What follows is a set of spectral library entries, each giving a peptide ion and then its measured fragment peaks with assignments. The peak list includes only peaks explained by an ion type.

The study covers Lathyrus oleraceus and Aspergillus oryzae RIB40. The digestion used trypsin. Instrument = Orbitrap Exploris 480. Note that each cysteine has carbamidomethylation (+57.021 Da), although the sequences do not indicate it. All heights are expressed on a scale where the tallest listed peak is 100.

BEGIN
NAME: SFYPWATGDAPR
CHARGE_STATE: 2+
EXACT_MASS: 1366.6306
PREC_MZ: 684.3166
{120.081, 4} immonium F
{136.076, 88} immonium Y
{159.092, 9} immonium W
{175.119, 4} y1
{207.112, 40} a2
{233.130, 3} YP-28 internal
{235.107, 35} b2
{256.146, 14} PW-28 internal
{261.123, 3} YP internal
{284.139, 15} PW internal
{343.207, 20} y3
{355.178, 7} PWA internal
{476.738, 4} y9-18^2+
{477.236, 5} y9-17^2+
{485.740, 51} y9^2+
{515.257, 10} y5
{567.275, 14} y10^2+
{616.301, 22} y6
{628.272, 3} PWATGD internal
{687.345, 46} y7
{873.423, 31} y8
{970.474, 100} y9
{1133.557, 7} y10
END
P(correct): 90%

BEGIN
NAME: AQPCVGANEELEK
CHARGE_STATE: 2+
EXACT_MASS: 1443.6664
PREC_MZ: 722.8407
{129.102, 4} y1-18
{130.087, 2} y1-17
{133.043, 2} immonium C(cam)
{147.113, 6} y1
{172.108, 3} a2
{183.077, 24} b2-17
{200.103, 31} b2
{230.095, 12} PC-28 internal
{232.111, 3} CV-28 internal
{258.091, 33} PC internal
{258.146, 2} y2-18
{260.107, 1} CV internal
{276.156, 4} y2
{357.159, 14} PCV internal
{389.238, 4} y3
{414.179, 2} PCVG internal
{485.222, 3} QPCV internal
{518.284, 4} y4
{574.767, 6} y10^2+
{599.258, 2} PCVGAN internal
{614.282, 2} y11-18^2+
{623.293, 100} y11^2+
{647.324, 2} y5
{678.317, 2} y12-18^2+
{761.369, 7} y6
{832.404, 5} y7
{889.426, 46} y8
{988.495, 34} y9
{1148.524, 17} y10
{1227.575, 2} y11-18
{1245.579, 71} y11
END
P(correct): 99%

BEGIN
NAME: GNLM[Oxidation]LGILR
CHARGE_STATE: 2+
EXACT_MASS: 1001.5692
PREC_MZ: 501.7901
{155.045, 10} b2-17
{172.072, 66} b2
{175.119, 30} y1
{261.128, 19} LM[Oxidation] internal
{268.129, 13} b3-17
{285.156, 27} b3
{288.203, 14} y2
{384.263, 20} y3-17
{415.166, 10} b4-17
{458.309, 100} y4
{469.792, 24} prec-64^2+
{571.394, 81} y5
{654.432, 39} y6-64
{718.431, 50} y6
{831.519, 18} y7
END
P(correct): 99%

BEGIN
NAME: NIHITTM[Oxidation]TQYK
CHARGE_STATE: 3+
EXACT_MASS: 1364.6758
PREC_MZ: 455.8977
{129.102, 100} y1-18
{130.087, 49} y1-17
{136.076, 64} immonium Y
{147.113, 89} y1
{200.139, 82} a2
{261.137, 35} y4-18^2+
{310.177, 77} y2
{347.182, 28} b3-18
{365.193, 46} b3
{420.226, 17} y3-18
{421.208, 38} y3-17
{438.242, 36} y3
{478.277, 23} b4
{539.281, 63} y4
{662.358, 12} b6-18
{686.324, 22} y5
END
P(correct): 99%